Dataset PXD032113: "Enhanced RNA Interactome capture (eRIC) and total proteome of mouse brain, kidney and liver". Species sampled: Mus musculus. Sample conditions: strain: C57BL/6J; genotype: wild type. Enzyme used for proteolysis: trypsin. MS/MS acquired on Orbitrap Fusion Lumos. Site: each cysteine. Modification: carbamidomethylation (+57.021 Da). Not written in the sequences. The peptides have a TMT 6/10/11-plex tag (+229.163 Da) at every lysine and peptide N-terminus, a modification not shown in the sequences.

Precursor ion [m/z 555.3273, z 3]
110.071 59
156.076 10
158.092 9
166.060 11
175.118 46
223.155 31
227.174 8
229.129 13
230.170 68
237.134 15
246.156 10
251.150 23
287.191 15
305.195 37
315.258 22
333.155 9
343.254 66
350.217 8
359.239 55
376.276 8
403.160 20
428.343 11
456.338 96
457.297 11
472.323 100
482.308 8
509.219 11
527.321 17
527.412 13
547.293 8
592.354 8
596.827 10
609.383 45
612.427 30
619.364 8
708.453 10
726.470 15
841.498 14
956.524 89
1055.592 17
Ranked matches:
1) LLVGNDDVHIIAR, secure
Modifications: only the fixed ones
Chemical formula: C71[13C]4H127N20[15N]O21
Mass error: -1.2 ppm
Explained intensity: 87%
Backbone bonds with an ion: 11 of 12
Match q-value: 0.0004
Source protein: E3 ubiquitin-protein ligase HUWE1 (Huwe1, Q7TMY8)
Residues: 2606-2618
Neutral mass: 1662.960 Da
Order not shown by the fragments: V3-G4
Fragment ions:
ion	m/z
y1 +R	175.12
y2 +A	246.16
y3 +I	359.24
y4 +I	472.32
y5 +H	609.38
y5++	305.20
y6 +V	708.45
b1 +L	343.25
b2 +L	456.34
b4 +VG	612.43
b5 +N	726.47
b6 +D	841.50
b7 +D	956.52
b8 +V	1055.59
b9++ +H	596.83
y1-NH3	158.09
y2-NH3	229.13
y5-NH3	592.35
a1	315.26
a2	428.34
a3	527.41
int(HI-CO)	223.16
int(II)	227.17
int(VH)	237.13
int(HI)	251.15
int(VHI)	350.22
imm. H	110.07
tag ion	230.17